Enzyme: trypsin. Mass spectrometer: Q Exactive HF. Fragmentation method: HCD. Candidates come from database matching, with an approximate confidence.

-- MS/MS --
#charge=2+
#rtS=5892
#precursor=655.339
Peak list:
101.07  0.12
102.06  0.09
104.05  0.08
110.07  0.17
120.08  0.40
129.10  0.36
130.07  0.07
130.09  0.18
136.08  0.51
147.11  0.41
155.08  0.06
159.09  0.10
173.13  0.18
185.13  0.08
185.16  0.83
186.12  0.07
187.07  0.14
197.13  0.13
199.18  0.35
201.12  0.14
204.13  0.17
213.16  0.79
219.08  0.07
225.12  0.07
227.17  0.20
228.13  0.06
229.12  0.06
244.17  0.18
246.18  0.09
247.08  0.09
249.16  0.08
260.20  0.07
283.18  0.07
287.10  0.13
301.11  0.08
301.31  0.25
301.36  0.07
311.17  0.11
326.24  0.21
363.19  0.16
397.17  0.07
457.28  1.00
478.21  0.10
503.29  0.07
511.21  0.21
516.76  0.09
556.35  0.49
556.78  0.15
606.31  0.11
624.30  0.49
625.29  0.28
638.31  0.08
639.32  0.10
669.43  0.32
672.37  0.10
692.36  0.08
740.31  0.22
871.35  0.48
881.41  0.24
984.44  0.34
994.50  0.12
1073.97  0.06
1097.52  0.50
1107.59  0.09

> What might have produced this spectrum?
IVLLMDFDSEK [99%]

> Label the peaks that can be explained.
185.16 (a2) | 213.16 (b2) | 1097.52 (y9) | 871.35 (y7) | 147.11 (y1) | 120.08 (imm(F)) | 129.10 (y1-18) | 984.44 (y8) | 625.29 (y5) | 740.31 (y6) | 326.24 (b3) | 130.09 (y1-17) | 363.19 (y3) | 478.21 (y4) | 102.06 (imm(E)) | 104.05 (imm(M))

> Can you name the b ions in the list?
b2 and b3.